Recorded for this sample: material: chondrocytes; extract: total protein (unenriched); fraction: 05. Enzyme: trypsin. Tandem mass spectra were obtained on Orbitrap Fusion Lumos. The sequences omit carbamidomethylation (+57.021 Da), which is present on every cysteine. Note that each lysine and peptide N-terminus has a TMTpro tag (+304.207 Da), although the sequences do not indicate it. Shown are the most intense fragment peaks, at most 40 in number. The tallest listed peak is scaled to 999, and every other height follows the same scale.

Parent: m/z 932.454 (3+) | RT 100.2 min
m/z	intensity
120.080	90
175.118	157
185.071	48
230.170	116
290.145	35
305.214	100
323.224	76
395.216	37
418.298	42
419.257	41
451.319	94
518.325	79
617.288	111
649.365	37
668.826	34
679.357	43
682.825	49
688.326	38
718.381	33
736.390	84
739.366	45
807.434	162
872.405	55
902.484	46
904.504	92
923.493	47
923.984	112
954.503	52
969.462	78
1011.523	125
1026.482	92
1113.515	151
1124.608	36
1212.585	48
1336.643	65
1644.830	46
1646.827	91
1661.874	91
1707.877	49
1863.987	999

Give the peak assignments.
175.12: y1, 290.15: y2, 617.29: y5, 688.33: y6, 872.41: y8, 969.46: y9, 1026.48: y10, 1113.52: y11, 1212.59: y12, 419.26: b1, 518.33: b2, 649.37: b3, 736.39: b4, 807.43: b5, 954.50: b6, 1011.52: b7, 1124.61: b8, 718.38: b4-H2O, 120.08: F immonium, 305.21: whole tag

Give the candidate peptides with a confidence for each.
NVMSAFGLTDDQVSGPPSAPTEDR - 0.99

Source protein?
TFG protein (Tfg, Q9Z1A1), residues 181 to 204.

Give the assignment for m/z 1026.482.
Peak at m/z 1026.482, assigned y10: the last 10 residues (GPPSAPTEDR), charge 1+.